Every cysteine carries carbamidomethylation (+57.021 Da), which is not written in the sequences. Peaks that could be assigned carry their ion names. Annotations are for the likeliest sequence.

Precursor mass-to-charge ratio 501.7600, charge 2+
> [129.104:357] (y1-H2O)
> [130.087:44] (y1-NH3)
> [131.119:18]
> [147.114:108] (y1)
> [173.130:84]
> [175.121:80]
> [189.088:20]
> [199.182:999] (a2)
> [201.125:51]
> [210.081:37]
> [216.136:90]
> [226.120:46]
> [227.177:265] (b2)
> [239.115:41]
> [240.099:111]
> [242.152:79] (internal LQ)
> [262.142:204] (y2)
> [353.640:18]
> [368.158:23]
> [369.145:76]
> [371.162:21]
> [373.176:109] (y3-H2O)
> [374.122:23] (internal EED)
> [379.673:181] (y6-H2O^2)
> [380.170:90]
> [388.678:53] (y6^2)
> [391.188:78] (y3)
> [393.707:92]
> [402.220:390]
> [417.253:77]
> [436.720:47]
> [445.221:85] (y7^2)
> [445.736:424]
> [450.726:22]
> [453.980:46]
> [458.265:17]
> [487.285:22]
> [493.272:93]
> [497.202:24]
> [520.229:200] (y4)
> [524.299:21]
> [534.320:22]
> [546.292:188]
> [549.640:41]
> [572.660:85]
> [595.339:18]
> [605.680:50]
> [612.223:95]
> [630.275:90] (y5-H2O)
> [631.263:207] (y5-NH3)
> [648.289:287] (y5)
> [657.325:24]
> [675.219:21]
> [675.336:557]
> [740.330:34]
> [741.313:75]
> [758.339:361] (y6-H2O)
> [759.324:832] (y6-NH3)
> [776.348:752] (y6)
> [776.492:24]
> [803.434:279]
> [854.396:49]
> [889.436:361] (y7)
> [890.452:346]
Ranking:
1) LLQQEEDK: 0.90
Modifications: none
Calculated mass: 1001.5029 Da
Intensity explained: 59%
Cleavages seen: 7 of 7
Protein: Cytoplasmic dynein 2 heavy chain 1 (DYNC2H1, Q8NCM8)
Residues: 3422-3429
Order not shown by the fragments: none

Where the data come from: Taxon: Homo sapiens. Protease for the digest: trypsin. Fragmentation method: HCD.